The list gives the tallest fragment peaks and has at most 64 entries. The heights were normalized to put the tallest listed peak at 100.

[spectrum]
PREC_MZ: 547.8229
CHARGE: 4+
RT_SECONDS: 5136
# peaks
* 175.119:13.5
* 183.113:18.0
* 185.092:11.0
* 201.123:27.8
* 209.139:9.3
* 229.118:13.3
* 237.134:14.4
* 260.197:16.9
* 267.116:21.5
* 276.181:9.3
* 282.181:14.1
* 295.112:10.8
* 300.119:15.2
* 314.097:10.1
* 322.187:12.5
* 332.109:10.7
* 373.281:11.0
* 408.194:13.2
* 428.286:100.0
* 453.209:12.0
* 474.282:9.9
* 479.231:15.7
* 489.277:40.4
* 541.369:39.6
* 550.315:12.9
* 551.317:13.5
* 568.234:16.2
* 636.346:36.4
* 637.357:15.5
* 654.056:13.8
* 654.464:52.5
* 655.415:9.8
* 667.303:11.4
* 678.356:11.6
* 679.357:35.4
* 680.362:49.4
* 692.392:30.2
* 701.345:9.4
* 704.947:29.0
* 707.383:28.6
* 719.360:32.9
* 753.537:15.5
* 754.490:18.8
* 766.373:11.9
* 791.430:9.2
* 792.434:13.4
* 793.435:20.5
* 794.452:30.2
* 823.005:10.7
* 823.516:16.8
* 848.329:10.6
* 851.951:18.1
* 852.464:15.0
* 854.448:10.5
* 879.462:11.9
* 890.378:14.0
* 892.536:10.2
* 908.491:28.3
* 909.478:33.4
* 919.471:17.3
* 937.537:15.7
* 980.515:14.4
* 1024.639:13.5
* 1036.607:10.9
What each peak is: [(260.197, "y2"), (373.281, "y3"), (1024.639, "y9"), (655.415, "y12^2"), (704.947, "y13^2"), (754.490, "y14^2"), (823.005, "y15^2"), (654.056, "y18^3"), (692.392, "y19^3"), (229.118, "b2"), (879.462, "b8"), (794.452, "b15^2"), (908.491, "b17^2"), (201.123, "a2"), (314.097, "internal DDT-H2O"), (332.109, "internal DDT"), (453.209, "internal DTVH")]
Possible sequences:
  LDDTVHVVIATPGRILDLIK (confident)
Mods: none | Chemical formula: C99H170N26O29 | Monoisotopic mass: 2187.2627 Da | Precursor mass error: -0.1 ppm | Backbone bonds with an ion: 10 of 19 | Species: Mus musculus | Order not fixed by the main ion series: D3-V5, I9-T11, P12-I15, L16-D17, I19-K20

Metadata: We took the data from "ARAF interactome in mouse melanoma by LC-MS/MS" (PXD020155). Sample: Mus musculus. Experimental condition: strain: NRAS-mutated mouse melanoma cells; material: cultured melanoma cells; medium: HAM F-12 with 10% fetal bovine serum; extract: anti-ARAF immunoprecipitation, on-bead tryptic digest. The proteins underwent trypsin digestion. The instrument was Q Exactive HF-X, and the fragmentation method was HCD.